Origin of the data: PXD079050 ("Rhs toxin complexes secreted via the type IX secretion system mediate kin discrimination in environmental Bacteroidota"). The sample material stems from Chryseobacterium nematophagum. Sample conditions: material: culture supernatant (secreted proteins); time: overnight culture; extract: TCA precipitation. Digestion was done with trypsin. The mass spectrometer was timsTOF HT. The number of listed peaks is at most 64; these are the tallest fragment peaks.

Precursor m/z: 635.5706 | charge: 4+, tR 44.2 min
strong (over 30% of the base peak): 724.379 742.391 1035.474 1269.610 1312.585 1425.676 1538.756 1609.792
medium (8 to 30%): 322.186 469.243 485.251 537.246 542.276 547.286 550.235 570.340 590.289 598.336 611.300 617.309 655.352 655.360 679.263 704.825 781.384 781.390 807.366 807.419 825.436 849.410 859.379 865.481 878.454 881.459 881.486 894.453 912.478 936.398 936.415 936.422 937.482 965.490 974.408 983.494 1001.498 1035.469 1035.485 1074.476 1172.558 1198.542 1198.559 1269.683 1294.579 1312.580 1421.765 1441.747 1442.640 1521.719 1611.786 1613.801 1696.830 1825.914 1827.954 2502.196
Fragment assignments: 322.186 b(3), 485.251 b(4), 550.235 y(4), 570.340 a(5), 598.336 b(5), 655.360 b(6), 679.263 y(5), 704.825 y(11)-NH3 2+, 724.379 b(7)-H2O, 742.391 b(7), 807.366 y(6), 825.436 b(8)-H2O, 936.415 y(7), 983.494 b(10)-H2O, 1001.498 b(10), 1035.474 y(8), 1198.542 y(9), 1294.579 y(10)-H2O, 1312.585 y(10), 1425.676 y(11), 1521.719 y(12)-NH3, 1538.756 y(12), 1609.792 y(13), 1696.830 y(14)
Best candidate: LAHYIGSTSALLNYVEKEDC(cam)QK - almost certain
Formula: C111H175N29O37S | Mass error: +4.3 ppm | Matched intensity: 53% | Bond coverage: 16 of 21 | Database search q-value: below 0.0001 | Source protein: Quinolinate synthase (nadA, A0A3M7L5C0) | Species: Chryseobacterium nematophagum | Neutral mass: 2538.253 Da | Order taken from the database: L1-H3, D19-K22